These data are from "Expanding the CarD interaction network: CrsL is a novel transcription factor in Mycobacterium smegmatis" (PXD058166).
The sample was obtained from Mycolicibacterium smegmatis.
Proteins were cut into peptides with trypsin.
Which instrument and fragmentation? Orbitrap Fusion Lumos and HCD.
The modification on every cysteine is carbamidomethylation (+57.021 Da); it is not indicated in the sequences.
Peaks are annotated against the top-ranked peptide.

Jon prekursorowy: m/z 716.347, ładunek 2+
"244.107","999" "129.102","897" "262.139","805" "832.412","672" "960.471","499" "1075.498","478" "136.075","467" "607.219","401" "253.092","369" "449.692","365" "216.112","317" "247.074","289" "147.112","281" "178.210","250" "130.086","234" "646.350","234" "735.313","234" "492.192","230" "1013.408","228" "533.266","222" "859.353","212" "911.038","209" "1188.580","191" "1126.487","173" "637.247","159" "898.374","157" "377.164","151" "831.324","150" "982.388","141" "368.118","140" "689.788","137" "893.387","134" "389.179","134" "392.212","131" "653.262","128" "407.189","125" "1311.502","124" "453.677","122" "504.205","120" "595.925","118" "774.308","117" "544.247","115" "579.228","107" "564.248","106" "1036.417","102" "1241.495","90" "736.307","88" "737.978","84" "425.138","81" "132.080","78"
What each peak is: 533.266 is y5+, 646.350 is y6+ +L, 832.412 is y8+ +GE, 960.471 is y10+ +GA, 1075.498 is y11+ +D, 1188.580 is y12+ +L, 244.107 is b2+ +GW, 216.112 is a2+
Peptide matches: {"GWLDGAGELTEAGR": "90%"}
PTMs: none
Chemical formula: C61H94N18O22
Monoisotopic mass: 1430.6790 Da
Intensity explained: 29%
Cleavages seen: 6 of 13
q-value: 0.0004
Precursor neutral mass: 1430.679 Da